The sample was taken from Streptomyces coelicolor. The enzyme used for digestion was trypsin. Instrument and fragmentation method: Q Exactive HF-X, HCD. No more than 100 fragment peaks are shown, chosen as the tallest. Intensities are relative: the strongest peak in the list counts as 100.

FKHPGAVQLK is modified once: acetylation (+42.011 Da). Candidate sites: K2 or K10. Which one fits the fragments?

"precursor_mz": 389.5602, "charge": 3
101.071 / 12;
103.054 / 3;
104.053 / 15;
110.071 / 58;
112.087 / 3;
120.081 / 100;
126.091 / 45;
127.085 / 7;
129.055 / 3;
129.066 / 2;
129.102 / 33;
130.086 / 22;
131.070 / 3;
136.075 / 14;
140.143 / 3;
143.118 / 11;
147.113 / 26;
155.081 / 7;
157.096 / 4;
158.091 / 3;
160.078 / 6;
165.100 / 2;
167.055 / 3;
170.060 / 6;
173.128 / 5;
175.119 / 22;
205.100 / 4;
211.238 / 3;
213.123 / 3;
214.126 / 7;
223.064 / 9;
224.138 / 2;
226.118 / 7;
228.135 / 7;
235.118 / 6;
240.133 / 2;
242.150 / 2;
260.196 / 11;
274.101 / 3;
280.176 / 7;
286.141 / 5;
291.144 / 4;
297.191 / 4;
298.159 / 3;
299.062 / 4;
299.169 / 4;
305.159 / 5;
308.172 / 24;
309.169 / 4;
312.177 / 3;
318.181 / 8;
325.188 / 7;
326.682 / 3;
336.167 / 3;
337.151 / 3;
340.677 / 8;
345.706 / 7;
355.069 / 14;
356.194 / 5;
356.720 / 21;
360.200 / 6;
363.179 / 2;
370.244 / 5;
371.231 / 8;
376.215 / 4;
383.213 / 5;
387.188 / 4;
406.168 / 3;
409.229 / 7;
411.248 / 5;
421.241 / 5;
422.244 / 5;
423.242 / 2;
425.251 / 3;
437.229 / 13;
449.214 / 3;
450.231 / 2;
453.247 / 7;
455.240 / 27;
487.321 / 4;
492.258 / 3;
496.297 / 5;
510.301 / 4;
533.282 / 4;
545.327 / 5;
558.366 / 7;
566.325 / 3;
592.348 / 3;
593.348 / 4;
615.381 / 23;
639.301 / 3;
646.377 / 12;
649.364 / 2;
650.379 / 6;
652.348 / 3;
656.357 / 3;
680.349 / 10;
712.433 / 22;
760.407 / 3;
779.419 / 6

It is K2, and not K10, that fits y1 at 147.113, b3 at 455.240 and y6 at 615.381. FK(ac)HPGAVQLK, with K2 as the site.

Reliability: very strong, 99%
Assigned peaks: [(101.071, "imm(Q)"), (110.071, "imm(H)"), (120.081, "imm(F)"), (126.091, "imm(K(ac)-NH3)"), (127.085, "int. PG-CO"), (129.066, "int. GA"), (129.102, "y1-H2O"), (130.086, "y1-NH3"), (143.118, "imm(K(ac))"), (147.113, "y1"), (155.081, "int. PG"), (226.118, "int. PGA"), (228.135, "int. VQ"), (235.118, "int. HP"), (242.150, "int. QL"), (260.196, "y2"), (280.176, "int. K(ac)H-CO"), (299.169, "int. AVQ"), (305.159, "b5++"), (308.172, "int. K(ac)H"), (318.181, "b2"), (325.188, "int. PGAV"), (340.677, "b6++"), (356.194, "int. GAVQ"), (356.720, "y7++"), (363.179, "int. HPGA"), (370.244, "y3-H2O"), (371.231, "y3-NH3"), (425.251, "y8++"), (437.229, "b3-H2O"), (453.247, "int. PGAVQ"), (455.240, "b3"), (487.321, "y4"), (510.301, "y9++"), (558.366, "y5"), (566.325, "int. PGAVQL"), (615.381, "y6"), (680.349, "b6"), (712.433, "y7"), (779.419, "b7")]